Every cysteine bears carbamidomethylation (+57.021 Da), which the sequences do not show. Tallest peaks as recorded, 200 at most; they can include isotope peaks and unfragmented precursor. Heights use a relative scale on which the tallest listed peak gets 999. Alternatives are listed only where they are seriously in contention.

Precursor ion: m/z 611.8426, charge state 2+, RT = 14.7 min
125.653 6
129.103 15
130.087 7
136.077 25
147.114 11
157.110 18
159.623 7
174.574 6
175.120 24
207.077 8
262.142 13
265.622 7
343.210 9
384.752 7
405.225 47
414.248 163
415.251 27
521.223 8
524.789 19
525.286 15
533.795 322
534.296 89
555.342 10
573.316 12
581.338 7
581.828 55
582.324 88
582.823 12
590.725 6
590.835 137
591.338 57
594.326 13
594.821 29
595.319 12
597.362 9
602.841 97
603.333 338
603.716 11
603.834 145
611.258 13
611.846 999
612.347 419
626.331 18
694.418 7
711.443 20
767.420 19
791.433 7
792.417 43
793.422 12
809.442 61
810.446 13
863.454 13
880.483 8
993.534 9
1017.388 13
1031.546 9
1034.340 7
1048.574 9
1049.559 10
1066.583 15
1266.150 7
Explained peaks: 175.120 is y1 +R, 343.210 is y3 +PA, 414.248 is y4 +A, 626.331 is y6 +PD, 1066.583 is y11, 533.795 is y11^2, 597.362 is b6, 694.418 is b7 +P, 809.442 is b8 +D, 405.225 is b8^2, 880.483 is b9 +A, 1048.574 is b11 +PA, 524.789 is b11^2, 157.110 is y1-H2O, 1049.559 is y11-NH3, 791.433 is b8-H2O, 792.417 is b8-NH3, 863.454 is b9-NH3, 1031.546 is b11-NH3, 602.841 is precursor-H2O^2, 603.333 is precursor-NH3^2, 611.846 is precursor^2, 415.251 is y4+i, 525.286 is b11^2+i, 534.296 is y11^2+i, 603.834 is precursor-NH3^2+i, 612.347 is precursor^2+i, 793.422 is b8-NH3+i, 810.446 is b8+i
Peptide: RGAVGRPDAPAR - 99%
Monoisotopic mass: 1221.6691 Da; Error: +1.3 ppm; Matched intensity: 82%; From protein: 40S ribosomal protein S10 (LOC113508227, A0A7E5X3M5); Residues: 103-114; Neutral mass: 1221.671 Da

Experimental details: The material is from Trichoplusia ni. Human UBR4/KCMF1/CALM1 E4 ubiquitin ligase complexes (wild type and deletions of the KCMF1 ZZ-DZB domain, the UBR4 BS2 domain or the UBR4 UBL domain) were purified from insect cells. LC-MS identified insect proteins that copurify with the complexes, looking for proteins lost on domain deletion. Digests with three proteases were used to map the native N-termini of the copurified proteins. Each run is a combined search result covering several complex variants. Recorded for this sample: strain: High Five cells; material: purified recombinant human UBR4/KCMF1/CALM1 complex with copurified insect proteins; extract: HisTrap affinity and size-exclusion purification. Proteolysis was carried out with trypsin. Which instrument and fragmentation? Orbitrap Exploris 480 and HCD.